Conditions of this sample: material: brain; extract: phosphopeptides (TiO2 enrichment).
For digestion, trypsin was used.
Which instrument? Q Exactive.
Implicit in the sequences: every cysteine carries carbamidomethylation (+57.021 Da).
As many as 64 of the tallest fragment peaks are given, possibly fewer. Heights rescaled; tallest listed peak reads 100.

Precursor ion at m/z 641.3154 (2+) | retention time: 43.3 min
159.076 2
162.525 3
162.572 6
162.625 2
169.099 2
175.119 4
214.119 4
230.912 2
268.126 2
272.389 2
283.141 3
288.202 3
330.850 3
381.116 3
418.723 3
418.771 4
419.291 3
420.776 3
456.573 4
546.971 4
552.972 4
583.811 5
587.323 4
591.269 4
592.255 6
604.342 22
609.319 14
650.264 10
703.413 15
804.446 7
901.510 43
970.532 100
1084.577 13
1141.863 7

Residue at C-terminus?
The residue is arginine (R).

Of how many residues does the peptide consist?
It has 11 residues.

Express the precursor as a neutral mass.
Take the m/z, subtract 1.00728, multiply what remains by 2, and you get 1280.616 Da.

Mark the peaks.
175.119 is y1 +R, 288.202 is y2 +L, 604.342 is y5 +NTT, 703.413 is y6 +V, 804.446 is y7 +T, 901.510 is y8 +P, 214.119 is b2 +VN, 381.116 is b3 +S[Phospho], 587.323 is y5-NH3, 970.532 is y9-H3PO4, 1084.577 is y10-H3PO4, 283.141 is b3-H3PO4

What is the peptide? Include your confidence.
1. VNS[Phospho]PTVNTTLR [99%]

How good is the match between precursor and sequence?
A theoretical m/z of 641.3136 puts the error at +2.9 ppm.

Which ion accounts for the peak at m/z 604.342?
The ion at m/z 604.342 is y5, corresponding to the last 5 residues (NTTLR), charge 1+.